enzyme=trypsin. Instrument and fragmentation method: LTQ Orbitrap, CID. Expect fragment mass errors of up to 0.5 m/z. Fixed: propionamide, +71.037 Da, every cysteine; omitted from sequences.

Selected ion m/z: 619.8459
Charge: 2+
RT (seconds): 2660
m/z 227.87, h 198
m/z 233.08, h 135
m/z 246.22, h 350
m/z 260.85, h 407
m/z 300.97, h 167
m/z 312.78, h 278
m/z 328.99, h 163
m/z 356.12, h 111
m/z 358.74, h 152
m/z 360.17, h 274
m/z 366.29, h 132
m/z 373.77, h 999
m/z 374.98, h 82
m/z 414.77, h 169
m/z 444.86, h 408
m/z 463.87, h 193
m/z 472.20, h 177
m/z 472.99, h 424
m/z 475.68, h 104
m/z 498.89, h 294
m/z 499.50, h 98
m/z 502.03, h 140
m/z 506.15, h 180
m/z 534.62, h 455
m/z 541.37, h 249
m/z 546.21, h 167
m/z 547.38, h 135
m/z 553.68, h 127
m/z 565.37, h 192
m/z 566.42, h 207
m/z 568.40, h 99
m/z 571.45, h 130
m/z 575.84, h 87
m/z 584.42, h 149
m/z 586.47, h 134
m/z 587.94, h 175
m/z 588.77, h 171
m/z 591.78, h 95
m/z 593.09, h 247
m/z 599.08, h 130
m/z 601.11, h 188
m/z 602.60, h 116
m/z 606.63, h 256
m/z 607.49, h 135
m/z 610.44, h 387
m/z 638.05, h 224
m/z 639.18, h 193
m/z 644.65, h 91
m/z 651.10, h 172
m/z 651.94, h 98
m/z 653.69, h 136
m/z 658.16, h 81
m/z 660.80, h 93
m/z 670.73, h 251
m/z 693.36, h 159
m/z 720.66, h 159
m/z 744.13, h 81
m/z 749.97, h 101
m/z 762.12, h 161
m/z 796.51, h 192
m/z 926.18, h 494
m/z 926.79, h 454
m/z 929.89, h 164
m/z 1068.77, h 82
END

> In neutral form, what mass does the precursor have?
1237.677 Da. Working: subtract the proton mass 1.00728 from the m/z, then multiply by 2.

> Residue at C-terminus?
Arginine (R)

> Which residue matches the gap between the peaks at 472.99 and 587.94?
gap=114.95; residue=aspartate (D); residue mass=115.03

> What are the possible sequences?
1) AVAAPLQDQGLR (99%)

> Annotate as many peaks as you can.
* 312.78 = b(4)
* 358.74 = y(6)^2
* 472.99 = y(4)
* 534.62 = y(10)^2
* 587.94 = y(5)
* 610.44 = parent-H2O^2
* 651.10 = b(7)
* 926.18 = y(8)

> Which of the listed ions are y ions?
y4, y5, y6, y8 and y10.